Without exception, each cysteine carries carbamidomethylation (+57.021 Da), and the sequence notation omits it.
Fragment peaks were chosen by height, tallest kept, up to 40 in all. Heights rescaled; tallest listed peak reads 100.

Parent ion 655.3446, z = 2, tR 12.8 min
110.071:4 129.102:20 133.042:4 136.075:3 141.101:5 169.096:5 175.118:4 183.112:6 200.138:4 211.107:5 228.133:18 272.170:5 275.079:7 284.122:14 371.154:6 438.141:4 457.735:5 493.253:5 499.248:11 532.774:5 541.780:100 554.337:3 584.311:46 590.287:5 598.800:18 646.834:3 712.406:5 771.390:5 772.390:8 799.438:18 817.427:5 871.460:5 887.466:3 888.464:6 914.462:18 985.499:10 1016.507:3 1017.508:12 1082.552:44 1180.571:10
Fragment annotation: 175.12 y1 | 272.17 y2 | 584.31 y5 | 712.41 y6 | 799.44 y7 | 914.46 y8 | 457.74 y8 2+ | 985.50 y9 | 493.25 y9 2+ | 1082.55 y10 | 541.78 y10 2+ | 598.80 y11 2+ | 228.13 b2 | 532.77 y10-H2O 2+ | 590.29 y11-NH3 2+ | 211.11 b2-NH3 | 200.14 a2 | 646.83 precursor-NH3 2+ | 141.10 internal PA-CO | 169.10 internal PA | 284.12 internal PAD | 371.15 internal PADS | 499.25 internal PADSK
Plausible peptides:
1. INPADSKPNTPR, 0.99
Modified residues: none; Calculated monoisotopic mass: 1308.6786 Da; Error: -3.0 ppm; Bond coverage: 9 of 11; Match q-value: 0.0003; Observed mass: 1308.675 Da; Order not fixed by the main ion series: P8-T10

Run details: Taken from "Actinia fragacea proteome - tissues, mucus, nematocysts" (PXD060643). Sampled organism(s): Actinia fragacea. Experimental condition: extract: SDT buffer protein extract, trypsin digest. Proteins were digested with trypsin. The measurements were made on Q Exactive HF.